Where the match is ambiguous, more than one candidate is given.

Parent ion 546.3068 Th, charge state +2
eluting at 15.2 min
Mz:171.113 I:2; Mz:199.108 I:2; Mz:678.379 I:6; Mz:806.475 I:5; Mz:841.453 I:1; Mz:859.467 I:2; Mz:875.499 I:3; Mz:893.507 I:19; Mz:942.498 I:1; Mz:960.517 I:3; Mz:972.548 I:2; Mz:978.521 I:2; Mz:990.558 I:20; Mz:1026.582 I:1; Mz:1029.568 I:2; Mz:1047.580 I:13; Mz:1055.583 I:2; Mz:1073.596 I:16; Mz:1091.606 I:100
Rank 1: TPSKTRTSTL
Estimated probability: 0.99
PTMs: none
Backbone bonds with an ion: 6 of 9
Protein match: Mucin-5B (MUC5B, Q9HC84)
Taxon: Homo sapiens
Order taken from the database: T5-S8
Peaks accounted for:
* 1091.606 = prec
* 990.558 = y9
* 893.507 = y8
* 678.379 = y6
* 806.475 = y7
* 960.517 = b9
* 875.499 = y8-H2O
* 171.113 = a2
* 859.467 = b8
* 972.548 = y9-H2O
* 199.108 = b2
* 942.498 = b9-H2O
* 841.453 = b8-H2O

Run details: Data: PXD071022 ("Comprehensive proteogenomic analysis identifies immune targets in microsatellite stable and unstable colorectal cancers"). Species: Homo sapiens. Conditions of this sample: material: primary tumor tissue (colon); clinical group: colorectal adenocarcinoma; extract: HLA class I peptides (W6/32 immunoprecipitation). The peptides went into the measurement without being digested by a protease. Mass spectrometer used: Orbitrap Ascend.